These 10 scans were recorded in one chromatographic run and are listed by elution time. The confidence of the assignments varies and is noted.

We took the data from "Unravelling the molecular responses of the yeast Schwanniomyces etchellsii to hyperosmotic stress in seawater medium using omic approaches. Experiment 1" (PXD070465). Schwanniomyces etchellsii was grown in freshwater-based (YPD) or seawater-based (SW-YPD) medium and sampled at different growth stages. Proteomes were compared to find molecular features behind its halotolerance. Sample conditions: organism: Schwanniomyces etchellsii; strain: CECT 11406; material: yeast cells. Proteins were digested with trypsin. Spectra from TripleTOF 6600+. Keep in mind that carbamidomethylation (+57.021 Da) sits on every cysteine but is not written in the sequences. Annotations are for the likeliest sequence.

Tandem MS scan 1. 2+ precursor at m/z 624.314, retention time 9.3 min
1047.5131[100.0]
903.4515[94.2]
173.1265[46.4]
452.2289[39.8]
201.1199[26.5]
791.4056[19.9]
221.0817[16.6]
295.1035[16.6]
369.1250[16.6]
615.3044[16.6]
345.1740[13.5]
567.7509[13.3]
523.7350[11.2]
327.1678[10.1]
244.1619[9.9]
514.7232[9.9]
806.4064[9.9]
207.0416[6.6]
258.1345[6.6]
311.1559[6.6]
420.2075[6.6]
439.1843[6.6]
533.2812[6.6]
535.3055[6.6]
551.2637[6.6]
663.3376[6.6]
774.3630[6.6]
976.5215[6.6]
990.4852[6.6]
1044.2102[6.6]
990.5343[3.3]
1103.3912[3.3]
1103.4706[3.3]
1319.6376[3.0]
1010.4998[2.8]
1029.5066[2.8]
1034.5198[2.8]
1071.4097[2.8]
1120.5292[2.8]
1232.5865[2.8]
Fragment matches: 173.1265 (a2) | 201.1199 (b2) | 327.1678 (b4-H2O) | 345.1740 (b4) | 452.2289 (y9++) | 615.3044 (p-H2O++) | 806.4064 (y8) | 903.4515 (y9) | 990.4852 (y10) | 1029.5066 (y11-H2O) | 1047.5131 (y11)
Ranked matches:
1. TVGSPSGELSGTR | 0.90
Chemical formula: C50H86N16O21
Residues whose order the peaks leave open: T1-V2, S6-R13

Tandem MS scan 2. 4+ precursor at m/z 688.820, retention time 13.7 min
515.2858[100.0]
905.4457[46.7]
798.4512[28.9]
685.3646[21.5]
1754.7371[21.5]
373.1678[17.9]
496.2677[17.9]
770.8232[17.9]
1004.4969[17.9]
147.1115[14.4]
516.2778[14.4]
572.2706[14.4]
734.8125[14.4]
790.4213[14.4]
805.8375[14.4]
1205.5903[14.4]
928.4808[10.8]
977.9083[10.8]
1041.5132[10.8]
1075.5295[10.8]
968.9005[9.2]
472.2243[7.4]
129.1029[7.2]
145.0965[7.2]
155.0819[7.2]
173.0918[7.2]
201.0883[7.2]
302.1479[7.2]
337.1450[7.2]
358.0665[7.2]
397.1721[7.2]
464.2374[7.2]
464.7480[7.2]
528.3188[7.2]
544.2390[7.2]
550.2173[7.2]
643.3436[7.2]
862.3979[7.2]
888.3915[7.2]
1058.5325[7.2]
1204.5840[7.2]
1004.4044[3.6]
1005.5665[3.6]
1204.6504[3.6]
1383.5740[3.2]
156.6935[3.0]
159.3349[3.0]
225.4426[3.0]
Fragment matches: 496.2677 (y4) | 572.2706 (b6) | 685.3646 (b7) | 734.8125 (y13++) | 798.4512 (b8) | 805.8375 (y15++) | 968.9005 (y19-H2O++) | 977.9083 (y19++) | 1754.7371 (y17)
Ranked matches:
1. RADAASLLEAGSAASDSEDSHSQPHSR | 0.90
Chemical formula: C109H174N38O46
Residues whose order the peaks leave open: R1-S6, E9-A10, G11-S12, S15-Q23, P24-R27

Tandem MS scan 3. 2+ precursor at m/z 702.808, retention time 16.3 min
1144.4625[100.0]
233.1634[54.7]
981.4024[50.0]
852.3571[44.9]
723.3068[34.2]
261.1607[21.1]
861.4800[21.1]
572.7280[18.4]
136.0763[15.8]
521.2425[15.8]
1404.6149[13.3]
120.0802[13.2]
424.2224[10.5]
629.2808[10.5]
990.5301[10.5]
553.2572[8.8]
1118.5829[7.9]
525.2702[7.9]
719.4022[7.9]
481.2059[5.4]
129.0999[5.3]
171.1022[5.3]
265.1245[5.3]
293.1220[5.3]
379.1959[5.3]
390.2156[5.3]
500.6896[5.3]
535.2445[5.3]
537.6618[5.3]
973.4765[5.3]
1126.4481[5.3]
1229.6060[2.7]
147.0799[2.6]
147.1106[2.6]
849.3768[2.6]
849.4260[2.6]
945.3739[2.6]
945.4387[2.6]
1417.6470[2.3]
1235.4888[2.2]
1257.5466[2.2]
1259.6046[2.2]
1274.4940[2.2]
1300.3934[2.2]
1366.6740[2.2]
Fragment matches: 120.0802 (imm F) | 136.0763 (imm Y) | 233.1634 (a2) | 261.1607 (b2) | 424.2224 (b3) | 521.2425 (y4) | 525.2702 (a4) | 535.2445 (b4-H2O) | 553.2572 (b4) | 572.7280 (y9++) | 629.2808 (y10++) | 723.3068 (y6) | 852.3571 (y7) | 981.4024 (y8) | 1126.4481 (y9-H2O) | 1144.4625 (y9) | 1257.5466 (y10) | 1404.6149 (p)
Ranked matches:
1. FLYEESDSVCR | 0.99
Chemical formula: C60H89N15O22S
Residues whose order the peaks leave open: S6-D7, S8-R11

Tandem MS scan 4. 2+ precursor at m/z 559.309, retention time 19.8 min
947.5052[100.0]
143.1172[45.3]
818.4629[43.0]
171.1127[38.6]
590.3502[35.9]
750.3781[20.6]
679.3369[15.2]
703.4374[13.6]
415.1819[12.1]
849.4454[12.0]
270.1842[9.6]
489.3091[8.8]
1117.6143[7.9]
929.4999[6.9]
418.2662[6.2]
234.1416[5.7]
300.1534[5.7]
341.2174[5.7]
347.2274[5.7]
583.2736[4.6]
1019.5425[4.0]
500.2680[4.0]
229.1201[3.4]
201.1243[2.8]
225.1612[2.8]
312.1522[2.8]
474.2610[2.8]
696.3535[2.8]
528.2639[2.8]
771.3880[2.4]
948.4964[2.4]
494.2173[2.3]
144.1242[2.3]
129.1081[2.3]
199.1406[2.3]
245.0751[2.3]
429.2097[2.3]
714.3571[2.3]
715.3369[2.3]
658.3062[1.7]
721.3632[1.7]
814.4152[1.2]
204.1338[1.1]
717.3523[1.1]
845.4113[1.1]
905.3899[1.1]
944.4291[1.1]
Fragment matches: 143.1172 (a2) | 171.1127 (b2) | 201.1243 (internal-LS) | 229.1201 (internal-VE) | 234.1416 (y2) | 245.0751 (internal-ED) | 300.1534 (b3) | 347.2274 (y3) | 415.1819 (b4) | 418.2662 (y4) | 474.2610 (y9++) | 489.3091 (y5) | 500.2680 (a5) | 528.2639 (b5) | 590.3502 (y6) | 703.4374 (y7) | 771.3880 (b8) | 818.4629 (y8) | 929.4999 (y9-H2O) | 947.5052 (y9) | 1117.6143 (p)
Ranked matches:
1. AVEDITAALSK | 0.99
Chemical formula: C48H84N12O18
Residues whose order the peaks leave open: A1-V2, S10-K11

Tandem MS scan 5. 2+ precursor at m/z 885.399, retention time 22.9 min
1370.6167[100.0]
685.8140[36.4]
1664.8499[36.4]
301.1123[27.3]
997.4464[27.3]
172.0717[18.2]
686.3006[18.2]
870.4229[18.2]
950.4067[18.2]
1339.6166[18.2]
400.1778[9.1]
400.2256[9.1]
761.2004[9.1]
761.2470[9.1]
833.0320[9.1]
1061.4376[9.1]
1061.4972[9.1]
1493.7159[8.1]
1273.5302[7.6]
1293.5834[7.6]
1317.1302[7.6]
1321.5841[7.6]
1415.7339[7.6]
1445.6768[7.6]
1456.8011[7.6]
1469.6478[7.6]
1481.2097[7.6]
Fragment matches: 172.0717 (b2) | 301.1123 (b3) | 400.1778 (b4) | 685.8140 (y12++) | 997.4464 (y9) | 1370.6167 (y12)
Ranked matches:
1. GNEVPEFDDYDAISAK | 0.90
Chemical formula: C77H112N18O30
Residues whose order the peaks leave open: G1-N2, P5-F7, D8-K16

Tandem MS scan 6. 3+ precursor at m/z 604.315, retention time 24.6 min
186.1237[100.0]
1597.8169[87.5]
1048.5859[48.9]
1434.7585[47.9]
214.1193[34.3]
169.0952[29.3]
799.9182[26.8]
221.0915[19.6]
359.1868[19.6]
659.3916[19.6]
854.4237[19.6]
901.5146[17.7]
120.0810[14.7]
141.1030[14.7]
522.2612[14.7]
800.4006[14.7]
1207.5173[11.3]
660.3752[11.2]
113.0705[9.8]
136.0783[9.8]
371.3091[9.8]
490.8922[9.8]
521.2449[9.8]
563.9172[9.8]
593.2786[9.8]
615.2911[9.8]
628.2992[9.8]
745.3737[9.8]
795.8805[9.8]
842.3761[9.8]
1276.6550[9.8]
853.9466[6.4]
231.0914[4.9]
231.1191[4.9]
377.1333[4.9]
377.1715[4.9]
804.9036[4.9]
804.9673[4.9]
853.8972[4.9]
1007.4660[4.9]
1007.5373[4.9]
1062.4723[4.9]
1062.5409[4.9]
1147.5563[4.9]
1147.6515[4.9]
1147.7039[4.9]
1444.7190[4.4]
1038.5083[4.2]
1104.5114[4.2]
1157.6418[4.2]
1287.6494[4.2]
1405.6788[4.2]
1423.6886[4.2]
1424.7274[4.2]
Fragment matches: 120.0810 (imm F) | 136.0783 (imm Y) | 186.1237 (a2) | 214.1193 (b2) | 221.0915 (internal-YG) | 659.3916 (y5) | 901.5146 (y7) | 1048.5859 (y8) | 1147.6515 (y9) | 1434.7585 (y12) | 1597.8169 (y13)
Ranked matches:
1. NVYGTEVFELNEKLR | 0.90
Chemical formula: C81H127N21O26
Residues whose order the peaks leave open: N1-V2, G4-E6, E9-L10, N11-R15

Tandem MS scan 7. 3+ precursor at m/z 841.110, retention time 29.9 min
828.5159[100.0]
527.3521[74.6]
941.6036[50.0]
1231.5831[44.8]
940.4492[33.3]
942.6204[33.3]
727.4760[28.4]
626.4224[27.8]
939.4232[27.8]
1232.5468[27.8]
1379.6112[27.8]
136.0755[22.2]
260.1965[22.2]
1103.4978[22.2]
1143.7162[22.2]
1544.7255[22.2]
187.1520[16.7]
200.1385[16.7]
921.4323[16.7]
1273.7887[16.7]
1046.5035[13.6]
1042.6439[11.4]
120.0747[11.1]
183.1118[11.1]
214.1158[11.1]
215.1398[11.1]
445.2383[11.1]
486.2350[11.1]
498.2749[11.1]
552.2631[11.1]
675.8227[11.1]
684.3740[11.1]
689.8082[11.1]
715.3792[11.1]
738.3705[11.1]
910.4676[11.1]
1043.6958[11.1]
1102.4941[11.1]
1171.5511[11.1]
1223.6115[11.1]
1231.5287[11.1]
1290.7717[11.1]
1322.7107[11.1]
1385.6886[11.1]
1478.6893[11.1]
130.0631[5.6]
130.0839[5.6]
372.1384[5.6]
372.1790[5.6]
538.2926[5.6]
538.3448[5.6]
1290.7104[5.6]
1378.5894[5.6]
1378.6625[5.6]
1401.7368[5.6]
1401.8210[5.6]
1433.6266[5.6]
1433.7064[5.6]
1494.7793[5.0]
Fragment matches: 130.0839 (y1-NH3) | 136.0755 (imm Y) | 215.1398 (b2) | 260.1965 (y2) | 527.3521 (y5) | 626.4224 (y6) | 689.8082 (b13++) | 727.4760 (y7) | 828.5159 (y8) | 921.4323 (b10-H2O) | 941.6036 (y9) | 1042.6439 (y10) | 1046.5035 (b20++) | 1143.7162 (y11) | 1231.5831 (b12) | 1290.7717 (y12) | 1401.8210 (y13-H2O)
Ranked matches:
1. LTGTHSEAAAYEFTTLTTVPGIIK | 0.90
Chemical formula: C114H181N27O37
Residues whose order the peaks leave open: L1-T2, G3-E12, G21-I22, I23-K24

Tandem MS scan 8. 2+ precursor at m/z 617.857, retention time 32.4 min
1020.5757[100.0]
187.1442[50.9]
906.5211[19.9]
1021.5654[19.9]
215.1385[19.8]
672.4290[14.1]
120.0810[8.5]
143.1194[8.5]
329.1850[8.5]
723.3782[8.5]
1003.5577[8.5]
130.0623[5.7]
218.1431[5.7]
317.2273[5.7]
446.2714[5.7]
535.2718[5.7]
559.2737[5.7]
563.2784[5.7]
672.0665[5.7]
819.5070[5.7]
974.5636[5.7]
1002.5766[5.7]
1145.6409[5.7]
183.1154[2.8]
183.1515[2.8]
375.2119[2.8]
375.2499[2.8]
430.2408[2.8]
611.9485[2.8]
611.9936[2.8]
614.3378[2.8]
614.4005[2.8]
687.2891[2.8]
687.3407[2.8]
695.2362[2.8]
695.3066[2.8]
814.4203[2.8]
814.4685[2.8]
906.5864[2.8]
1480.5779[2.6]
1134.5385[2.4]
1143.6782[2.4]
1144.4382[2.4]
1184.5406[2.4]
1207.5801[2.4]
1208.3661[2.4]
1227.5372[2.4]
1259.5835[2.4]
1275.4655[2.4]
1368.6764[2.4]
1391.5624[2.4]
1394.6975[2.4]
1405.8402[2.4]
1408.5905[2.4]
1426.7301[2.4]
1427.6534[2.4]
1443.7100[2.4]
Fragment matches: 120.0810 (imm F) | 187.1442 (a2) | 215.1385 (b2) | 329.1850 (b3) | 563.2784 (b5) | 672.4290 (y6) | 819.5070 (y7) | 906.5211 (y8) | 1002.5766 (y9-H2O) | 1003.5577 (y9-NH3) | 1020.5757 (y9)
Ranked matches:
1. TINSFLELVAK | 0.90
Chemical formula: C57H95N13O17
Residues whose order the peaks leave open: T1-I2, L6-K11

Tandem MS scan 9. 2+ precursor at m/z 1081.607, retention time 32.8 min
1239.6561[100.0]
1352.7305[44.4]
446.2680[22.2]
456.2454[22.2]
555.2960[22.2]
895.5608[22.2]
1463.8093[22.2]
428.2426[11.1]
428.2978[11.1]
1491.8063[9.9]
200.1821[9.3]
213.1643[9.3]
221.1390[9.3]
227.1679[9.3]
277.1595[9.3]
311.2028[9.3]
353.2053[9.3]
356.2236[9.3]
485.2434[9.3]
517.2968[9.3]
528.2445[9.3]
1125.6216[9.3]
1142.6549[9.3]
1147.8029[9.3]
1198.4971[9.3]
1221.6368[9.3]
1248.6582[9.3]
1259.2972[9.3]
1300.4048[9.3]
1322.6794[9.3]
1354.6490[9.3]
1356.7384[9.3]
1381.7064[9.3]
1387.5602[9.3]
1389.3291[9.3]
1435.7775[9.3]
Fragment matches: 356.2236 (b3) | 428.2426 (y4-H2O) | 446.2680 (y4) | 456.2454 (internal-ELVN) | 517.2968 (y5) | 1221.6368 (y12-H2O) | 1239.6561 (y12) | 1352.7305 (y13)
Ranked matches:
1. LIELVNQLPQTDPALADLAK | 0.90
Chemical formula: C97H164N24O31
Residues whose order the peaks leave open: L1-E3, L4-Q7, P9-L15, D17-K20

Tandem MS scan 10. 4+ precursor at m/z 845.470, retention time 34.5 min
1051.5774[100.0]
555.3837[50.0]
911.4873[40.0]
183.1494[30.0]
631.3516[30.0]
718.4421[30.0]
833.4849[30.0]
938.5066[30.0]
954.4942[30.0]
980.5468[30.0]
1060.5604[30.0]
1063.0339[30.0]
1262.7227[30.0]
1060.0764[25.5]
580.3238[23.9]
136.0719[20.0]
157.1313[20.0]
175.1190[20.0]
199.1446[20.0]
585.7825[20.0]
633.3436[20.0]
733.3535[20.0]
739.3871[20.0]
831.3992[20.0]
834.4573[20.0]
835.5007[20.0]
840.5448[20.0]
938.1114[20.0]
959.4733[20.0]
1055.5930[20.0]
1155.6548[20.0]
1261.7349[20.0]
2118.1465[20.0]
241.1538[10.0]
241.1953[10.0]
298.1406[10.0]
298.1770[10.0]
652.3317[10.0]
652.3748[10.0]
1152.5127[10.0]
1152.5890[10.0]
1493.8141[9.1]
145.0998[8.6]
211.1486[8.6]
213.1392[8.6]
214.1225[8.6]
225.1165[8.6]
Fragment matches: 298.1770 (internal-PLS) | 555.3837 (y5) | 631.3516 (y11++) | 633.3436 (b6-H2O) | 718.4421 (y6) | 833.4849 (y7) | 980.5468 (y8) | 1051.5774 (y9) | 1155.6548 (b21-H2O++) | 1261.7349 (y11) | 2118.1465 (b19)
Ranked matches:
1. SLLEHASDEELKKLNIPLSPIAFDYPIVVK | 0.60